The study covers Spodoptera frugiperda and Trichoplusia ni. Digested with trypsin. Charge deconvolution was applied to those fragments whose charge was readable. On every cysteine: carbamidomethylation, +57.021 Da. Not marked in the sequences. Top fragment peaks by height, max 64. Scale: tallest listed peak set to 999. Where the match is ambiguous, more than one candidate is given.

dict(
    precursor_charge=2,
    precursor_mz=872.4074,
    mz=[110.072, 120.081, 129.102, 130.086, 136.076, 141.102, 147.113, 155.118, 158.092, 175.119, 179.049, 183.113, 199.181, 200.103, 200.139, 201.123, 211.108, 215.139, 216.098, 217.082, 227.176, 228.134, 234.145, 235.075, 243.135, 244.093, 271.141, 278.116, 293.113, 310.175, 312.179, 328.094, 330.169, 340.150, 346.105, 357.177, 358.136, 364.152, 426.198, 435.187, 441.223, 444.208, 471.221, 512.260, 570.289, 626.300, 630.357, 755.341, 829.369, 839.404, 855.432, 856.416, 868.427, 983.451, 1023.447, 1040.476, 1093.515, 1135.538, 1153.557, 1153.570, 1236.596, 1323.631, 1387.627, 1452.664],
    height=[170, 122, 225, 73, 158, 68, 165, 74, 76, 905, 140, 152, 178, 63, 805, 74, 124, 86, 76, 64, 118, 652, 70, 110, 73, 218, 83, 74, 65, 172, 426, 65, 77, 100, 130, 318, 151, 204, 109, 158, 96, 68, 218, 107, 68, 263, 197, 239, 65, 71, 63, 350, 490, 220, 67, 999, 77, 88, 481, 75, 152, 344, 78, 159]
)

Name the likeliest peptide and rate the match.
NLESM[+15.9949]LGDLENAEHR
Match probability: 90%

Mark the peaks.
| m/z | ion |
|---|---|
| 110.07 | imm(H) |
| 158.09 | y1-NH3 |
| 175.12 | y1 |
| 200.14 | a2 |
| 211.11 | b2-NH3 |
| 215.14 | int LE-CO |
| 216.10 | int EN-CO |
| 217.08 | int ES |
| 228.13 | b2 |
| 235.08 | int SM[+15.9949] |
| 243.14 | int LE |
| 244.09 | int EN |
| 312.18 | y2 |
| 340.15 | b3-NH3 |
| 357.18 | b3 |
| 426.20 | b4-H2O |
| 441.22 | y3 |
| 444.21 | b4 |
| 512.26 | y4 |
| 626.30 | y5 |
| 755.34 | y6 |
| 868.43 | y7 |
| 983.45 | y8 |
| 1023.45 | y9-NH3 |
| 1040.48 | y9 |
| 1135.54 | y10-H2O |
| 1153.56 | y10 |
| 1236.60 | y11-CH4SO |
| 1323.63 | y12-CH4SO |
| 1387.63 | y12 |
| 1452.66 | y13-CH4SO |

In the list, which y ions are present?
y1, y2, y3, y4, y5, y6, y7, y8, y9, y10 and y12.

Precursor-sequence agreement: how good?
Theory gives m/z 872.4020; the error is then +6.2 ppm.

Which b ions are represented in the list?
b2, b3 and b4.

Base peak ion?
m/z 1040.476 = y9; the last 9 residues (GDLENAEHR), charge 1+.